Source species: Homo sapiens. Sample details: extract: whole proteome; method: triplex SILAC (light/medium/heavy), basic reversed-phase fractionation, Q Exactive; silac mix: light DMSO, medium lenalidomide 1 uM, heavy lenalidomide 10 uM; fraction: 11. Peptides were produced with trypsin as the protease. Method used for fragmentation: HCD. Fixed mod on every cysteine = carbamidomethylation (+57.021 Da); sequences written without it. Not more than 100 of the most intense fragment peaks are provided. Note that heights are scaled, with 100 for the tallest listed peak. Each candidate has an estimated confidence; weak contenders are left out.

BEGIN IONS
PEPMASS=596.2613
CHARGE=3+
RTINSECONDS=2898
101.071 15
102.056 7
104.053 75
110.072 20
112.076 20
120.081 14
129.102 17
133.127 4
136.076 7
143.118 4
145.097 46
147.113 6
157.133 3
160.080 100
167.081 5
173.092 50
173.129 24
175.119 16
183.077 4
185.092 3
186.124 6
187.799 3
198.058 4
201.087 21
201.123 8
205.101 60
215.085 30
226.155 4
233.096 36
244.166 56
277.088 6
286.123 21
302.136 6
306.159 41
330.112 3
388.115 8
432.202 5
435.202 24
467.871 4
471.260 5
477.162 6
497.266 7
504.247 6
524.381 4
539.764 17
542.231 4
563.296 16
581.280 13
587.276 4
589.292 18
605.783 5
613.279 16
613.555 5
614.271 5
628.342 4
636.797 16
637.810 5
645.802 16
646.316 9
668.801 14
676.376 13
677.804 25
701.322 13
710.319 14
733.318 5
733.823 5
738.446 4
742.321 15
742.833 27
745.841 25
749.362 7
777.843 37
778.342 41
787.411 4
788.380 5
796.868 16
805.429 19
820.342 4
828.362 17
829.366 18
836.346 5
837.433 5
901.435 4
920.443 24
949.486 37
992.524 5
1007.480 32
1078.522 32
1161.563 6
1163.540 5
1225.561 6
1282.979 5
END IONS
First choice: MTAEEM[Oxidation]ASDELKEMR
Reliability: almost certain, 99%
Molecular formula: C70H119N19O29S3; Calculated mass: 1785.7583 Da; Error: +2.1 ppm; Explained intensity: 58%; Organism: Homo sapiens; Measured neutral mass: 1785.762 Da; Residues whose order the peaks leave open: none
Fragment ions: {"y1": 175.12, "y2": 306.16, "y3": 435.20, "y4": 563.30, "y5": 676.38, "y6": 805.43, "y7": 920.44, "y8": 1007.48, "y8 2+": 504.25, "y9": 1078.52, "y9 2+": 539.76, "y10": 1225.56, "y10 2+": 613.28, "y11 2+": 677.80, "y12 2+": 742.32, "y13 2+": 777.84, "y14 2+": 828.36, "b2": 233.10, "y6-H2O": 787.41, "y10-CH4SO": 1161.56, "y10-CH4SO 2+": 581.28, "y11-CH4SO 2+": 645.80, "y11-H2O 2+": 668.80, "y12-H2O 2+": 733.32, "y13-CH4SO 2+": 745.84, "b2-H2O": 215.09, "b3-H2O": 286.12, "a2": 205.10, "internal TA-CO": 145.10, "internal TA": 173.09, "internal AE-H2O": 183.08, "internal AE": 201.09, "internal TAE": 302.14, "internal AEEM[Oxidation]": 477.16, "E immonium": 102.06, "M immonium": 104.05, "y12-H2O 2+ 13C": 733.82, "y13 2+ 13C": 778.34}